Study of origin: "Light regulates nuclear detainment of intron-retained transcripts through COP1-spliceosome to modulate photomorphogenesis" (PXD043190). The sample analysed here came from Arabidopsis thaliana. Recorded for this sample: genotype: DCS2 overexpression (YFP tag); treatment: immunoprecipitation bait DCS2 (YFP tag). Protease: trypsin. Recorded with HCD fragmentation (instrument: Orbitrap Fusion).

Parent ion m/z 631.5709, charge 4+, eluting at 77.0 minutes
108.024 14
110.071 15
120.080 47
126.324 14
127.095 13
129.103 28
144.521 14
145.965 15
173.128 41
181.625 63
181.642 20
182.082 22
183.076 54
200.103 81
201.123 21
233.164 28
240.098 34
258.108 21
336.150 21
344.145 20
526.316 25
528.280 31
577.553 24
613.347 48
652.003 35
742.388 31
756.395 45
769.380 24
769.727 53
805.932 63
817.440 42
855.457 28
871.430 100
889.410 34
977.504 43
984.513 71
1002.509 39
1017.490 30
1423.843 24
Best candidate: AQQELDEVVGKDNIIEESHITR (prob. 90%)
Formula: C106H175N31O40 | Theoretical neutral mass: 2522.2613 Da | Error: -2.7 ppm | Explained intensity: 52% | Bond coverage: 10 of 21 | Observed mass: 2522.254 Da | Residues whose order the peaks leave open: A1-Q2, Q3-L5, D6-E7, G10-I14, H19-R22
Peak identities:
110.071	H immonium
183.076	b2-NH3
200.103	b2
240.098	internal-QE-H2O
258.108	internal-QE
344.145	internal-DEV
526.316	y4
613.347	y5
652.003	y17³⁺
742.388	y6
756.395	y13²⁺
805.932	y14²⁺
855.457	y15²⁺
871.430	y7
977.504	y17²⁺
984.513	y8